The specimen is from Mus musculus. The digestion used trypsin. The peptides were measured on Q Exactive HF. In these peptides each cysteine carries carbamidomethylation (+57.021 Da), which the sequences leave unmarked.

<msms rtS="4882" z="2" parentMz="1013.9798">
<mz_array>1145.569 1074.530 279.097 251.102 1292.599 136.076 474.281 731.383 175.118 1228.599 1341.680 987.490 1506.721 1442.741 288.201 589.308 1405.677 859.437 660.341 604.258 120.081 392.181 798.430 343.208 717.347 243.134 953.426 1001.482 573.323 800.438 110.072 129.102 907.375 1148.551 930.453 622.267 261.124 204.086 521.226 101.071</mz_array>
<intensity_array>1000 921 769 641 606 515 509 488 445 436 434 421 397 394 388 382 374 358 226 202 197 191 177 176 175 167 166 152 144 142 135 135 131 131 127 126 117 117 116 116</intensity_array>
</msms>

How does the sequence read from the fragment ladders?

Precursor record: m/z 1013.9798 | charge 2+ | neutral mass 2025.945 Da.

Take water plus a proton (19.018) as the start and read the y series from the C-terminus:
y1 175.118: +156.100 = R
y2 288.201: +113.083 = L/I
y3 474.281: +186.080 = W
y4 589.308: +115.027 = D
y5 660.341: +71.033 = A
y6 731.383: +71.042 = A
y7 859.437: +128.054 = Q
y8 987.490: +128.053 = Q
y9 1074.530: +87.040 = S
y10 1145.569: +71.039 = A
y11 1292.599: +147.030 = M(+15.99)
y12 1405.677: +113.078 = L/I
y13 1506.721: +101.044 = T
MH+ exceeds the last y ion by 520.23, corresponding to an open gap

b series, read from the N-terminus, beginning at a proton (1.007):
b2 279.097: +278.090 = a gap (could be D + Y, or F + M, or M + M(+15.99), in either order)
b3 392.181: +113.084 = L/I
b4 521.226: +129.045 = E
b5 622.267: +101.041 = T
b? 953.426: +331.159 = an open gap

These steps get as far as {278.090}LETLM(+15.99)ASQQAADWLR, leaving the gaps open. L is written for L/I.

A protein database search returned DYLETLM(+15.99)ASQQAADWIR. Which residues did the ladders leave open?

Gap 278.090 -> DY (278.090)
Whole peptide: calculated 2025.947 Da, measured 2025.945.

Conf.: 0.99
Peak identities:
175.12,y1+ +R
288.20,y2+ +I
474.28,y3+ +W
589.31,y4+ +D
660.34,y5+ +A
731.38,y6+ +A
859.44,y7+ +Q
987.49,y8+ +Q
1074.53,y9+ +S
1145.57,y10+ +A
1292.60,y11+ +M(+15.99)
1405.68,y12+ +L
1506.72,y13+ +T
279.10,b2+ +DY
392.18,b3+ +L
521.23,b4+ +E
622.27,b5+ +T
953.43,b8+ +LM(+15.99)A
1228.60,y11-CH4SO+
1341.68,y12-CH4SO+
1442.74,y13-CH4SO+
604.26,b5-H2O+
717.35,b6-H2O+
251.10,a2+
243.13,internal LE
261.12,internal LM(+15.99)
101.07,imm Q
136.08,imm Y